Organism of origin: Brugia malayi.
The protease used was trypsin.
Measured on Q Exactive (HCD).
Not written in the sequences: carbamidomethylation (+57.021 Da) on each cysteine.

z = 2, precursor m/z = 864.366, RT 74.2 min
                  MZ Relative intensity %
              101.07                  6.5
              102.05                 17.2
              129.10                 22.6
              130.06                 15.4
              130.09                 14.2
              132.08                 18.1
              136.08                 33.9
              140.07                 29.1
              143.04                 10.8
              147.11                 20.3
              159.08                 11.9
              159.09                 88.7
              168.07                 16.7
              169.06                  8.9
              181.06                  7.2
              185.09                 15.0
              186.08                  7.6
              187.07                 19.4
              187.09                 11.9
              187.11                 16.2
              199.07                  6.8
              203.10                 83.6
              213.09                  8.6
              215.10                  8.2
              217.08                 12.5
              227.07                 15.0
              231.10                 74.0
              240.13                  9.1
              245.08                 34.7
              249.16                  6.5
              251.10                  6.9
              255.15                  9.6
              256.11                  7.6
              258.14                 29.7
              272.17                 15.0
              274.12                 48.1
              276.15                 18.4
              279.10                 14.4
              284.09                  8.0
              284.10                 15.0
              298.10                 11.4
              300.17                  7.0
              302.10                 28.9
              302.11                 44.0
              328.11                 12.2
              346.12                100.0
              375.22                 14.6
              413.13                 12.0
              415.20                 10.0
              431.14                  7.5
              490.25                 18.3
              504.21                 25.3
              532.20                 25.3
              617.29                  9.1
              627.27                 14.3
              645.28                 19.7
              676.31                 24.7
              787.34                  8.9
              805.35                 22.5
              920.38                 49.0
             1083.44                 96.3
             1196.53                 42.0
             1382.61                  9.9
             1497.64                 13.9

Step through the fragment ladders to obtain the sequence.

The neutral mass calculated from the precursor m/z 864.366 and charge 2+ is 1726.717 Da.

For the y series, read from the C-terminus and start from water plus a proton (19.018):
y1 147.11: +128.09 = K
y2 276.15: +129.04 = E
y3 375.22: +99.07 = V
y4 490.25: +115.03 = D
y 676.31: +186.06 = a gap that could be W, or A + D, or E + G
y 805.35: +129.04 = E
y 920.38: +115.03 = D
y 1083.44: +163.06 = Y
y 1196.53: +113.09 = L/I
y 1382.61: +186.08 = W
y 1497.64: +115.03 = D
Taking the last y ion from MH+ leaves 230.08 = a gap that could be E + T

Beginning at a proton (1.007), read the b ions from the N-terminus:
b2 231.10: +230.09 = a gap that could be E + T, or M + V
b3 346.12: +115.02 = D
b4 532.20: +186.08 = W
b5 645.28: +113.08 = L/I

Partial sequence: [230.09]DWLYDE[186.06]DVEK. Read L as L or I.

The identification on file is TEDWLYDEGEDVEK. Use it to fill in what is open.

TE accounts for the 230.09 gap (calc. 230.090).
GE accounts for the 186.06 gap (calc. 186.064).
Calculated mass 1726.721 Da; observed 1726.717 Da.

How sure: 99%
What each peak is: 102.05: immonium E, 129.10: y1-H2O, 130.09: y1-NH3, 136.08: immonium Y, 147.11: y1, 159.08: int(EG-CO), 159.09: immonium W, 169.06: int(EG-H2O), 187.07: int(EG), 187.11: int(DV-CO), 203.10: a2, 213.09: b2-H2O, 215.10: int(DV), 217.08: int(ED-CO), 227.07: int(ED-H2O), 231.10: b2, 245.08: int(ED), 251.10: int(YD-CO), 258.14: y2-H2O, 272.17: int(WL-CO), 274.12: int(DW-CO), 276.15: y2, 279.10: int(YD), 284.09: int(DEG-H2O), 300.17: int(WL), 302.10: int(DEG), 302.11: int(DW), 328.11: b3-H2O, 346.12: b3, 375.22: y3, 415.20: int(DWL), 431.14: int(DEGE), 490.25: y4, 504.21: a4, 532.20: b4, 617.29: a5, 627.27: b5-H2O, 645.28: b5, 676.31: y6, 787.34: y7-H2O, 805.35: y7, 920.38: y8, 1083.44: y9, 1196.53: y10, 1382.61: y11, 1497.64: y12